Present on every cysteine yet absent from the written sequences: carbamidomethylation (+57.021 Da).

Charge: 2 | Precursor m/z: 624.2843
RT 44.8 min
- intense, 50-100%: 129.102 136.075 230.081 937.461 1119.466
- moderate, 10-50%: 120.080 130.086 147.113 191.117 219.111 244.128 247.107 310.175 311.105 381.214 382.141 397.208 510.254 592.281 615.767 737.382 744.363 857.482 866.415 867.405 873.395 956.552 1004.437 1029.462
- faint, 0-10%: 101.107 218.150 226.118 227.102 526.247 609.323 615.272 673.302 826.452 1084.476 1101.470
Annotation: y(1) = 147.113, y(2) = 310.175, y(3) = 397.208, y(4) = 526.247, y(7) = 873.395, y(8) = 1004.437, y(9) = 1119.466, b(2) = 244.128, y(1)-H2O = 129.102, y(1)-NH3 = 130.086, b(2)-H2O = 226.118, b(2)-NH3 = 227.102, a(1) = 101.107, parent-H2O++ = 615.272, parent-NH3++ = 615.767, AF-CO internal = 191.117, AF internal = 219.111, Imm-F = 120.080, Imm-Y = 136.075
Assignment: KDMEAFESYK (firm, 99%)
Mods: none
Formula: C55H82N12O19S
Precursor mass error: +0.0 ppm
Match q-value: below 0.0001
Residues the ladder does not order: E4-F6
Probably co-isolated: YM[Oxidation]AEGAVEYAK [z=2] - y(2) = 218.150, b(2) = 311.105, y(3) = 381.214, b(3) = 382.141, y(4) = 510.254, y(5) = 609.323, y(7) = 737.382, y(9) = 937.461

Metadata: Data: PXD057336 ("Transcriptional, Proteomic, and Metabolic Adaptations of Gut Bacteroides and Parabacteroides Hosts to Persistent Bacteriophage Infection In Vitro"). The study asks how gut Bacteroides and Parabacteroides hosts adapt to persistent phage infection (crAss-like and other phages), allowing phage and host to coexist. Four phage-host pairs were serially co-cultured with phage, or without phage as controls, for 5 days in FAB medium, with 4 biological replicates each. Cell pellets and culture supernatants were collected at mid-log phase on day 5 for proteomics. The proteins underwent trypsin digestion. The measurements used Orbitrap Exploris 480 as the mass spectrometer and HCD for fragmentation.